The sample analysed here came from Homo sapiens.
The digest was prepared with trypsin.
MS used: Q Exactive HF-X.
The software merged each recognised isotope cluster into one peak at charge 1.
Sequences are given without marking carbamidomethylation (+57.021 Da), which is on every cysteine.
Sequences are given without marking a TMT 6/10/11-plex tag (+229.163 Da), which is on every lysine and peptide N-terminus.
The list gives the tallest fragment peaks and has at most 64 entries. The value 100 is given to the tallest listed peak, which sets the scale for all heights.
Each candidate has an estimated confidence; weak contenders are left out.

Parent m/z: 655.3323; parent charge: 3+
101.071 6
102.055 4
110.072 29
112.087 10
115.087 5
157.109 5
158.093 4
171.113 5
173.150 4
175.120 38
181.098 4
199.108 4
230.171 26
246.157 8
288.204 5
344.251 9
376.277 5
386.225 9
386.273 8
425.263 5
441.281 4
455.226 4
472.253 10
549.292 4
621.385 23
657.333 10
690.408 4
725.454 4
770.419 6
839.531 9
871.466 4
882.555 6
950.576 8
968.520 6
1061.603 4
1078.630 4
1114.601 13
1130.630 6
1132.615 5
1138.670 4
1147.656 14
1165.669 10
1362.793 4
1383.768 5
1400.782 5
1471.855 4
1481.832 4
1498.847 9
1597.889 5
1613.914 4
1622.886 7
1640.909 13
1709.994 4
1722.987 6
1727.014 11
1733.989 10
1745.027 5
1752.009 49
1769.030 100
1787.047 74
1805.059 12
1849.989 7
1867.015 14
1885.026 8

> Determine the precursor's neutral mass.
(m/z − 1.00728) × 3 = 1962.975 Da.

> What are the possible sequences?
RPIERS[Phospho]QS[Phospho]PVHLR - 0.99

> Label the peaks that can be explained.
101.071 (Imm-Q); 102.055 (Imm-E); 110.072 (Imm-H); 112.087 (Imm-R-NH3); 157.109 (y1-H2O); 158.093 (y1-NH3); 175.120 (y1); 230.171 (whole tag); 288.204 (y2); 386.273 (b1); 425.263 (y3); 441.281 (b5^2+); 621.385 (y5); 690.408 (y6-H3PO4); 725.454 (b4); 950.576 (b6-H3PO4); 1078.630 (b7-H3PO4)

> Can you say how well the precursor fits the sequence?
The calculated m/z equals 655.3325; accordingly, the error equals -0.3 ppm.